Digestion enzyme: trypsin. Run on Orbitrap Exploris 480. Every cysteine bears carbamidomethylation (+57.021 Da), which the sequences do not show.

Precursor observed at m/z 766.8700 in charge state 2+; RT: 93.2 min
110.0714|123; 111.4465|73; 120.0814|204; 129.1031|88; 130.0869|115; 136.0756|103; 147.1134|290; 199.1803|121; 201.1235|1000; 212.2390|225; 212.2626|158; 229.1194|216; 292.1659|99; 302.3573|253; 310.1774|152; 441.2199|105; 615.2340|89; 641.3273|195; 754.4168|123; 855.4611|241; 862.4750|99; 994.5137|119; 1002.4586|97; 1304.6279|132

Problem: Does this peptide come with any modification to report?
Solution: No.

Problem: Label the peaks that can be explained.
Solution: 147.1134 [y1 +K] | 310.1774 [y2 +Y] | 441.2199 [y3 +M] | 641.3273 [y5 +SL] | 754.4168 [y6 +L] | 855.4611 [y7 +T] | 1304.6279 [y11] | 229.1194 [b2 +DI] | 129.1031 [y1-H2O] | 130.0869 [y1-NH3] | 292.1659 [y2-H2O] | 201.1235 [a2] | 136.0756 [imm(Y)]

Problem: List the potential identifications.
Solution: DIDNGYTLSLMYK 99%

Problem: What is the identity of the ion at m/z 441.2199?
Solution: m/z 441.2199: y3, the last 3 residues (MYK), charge 1+.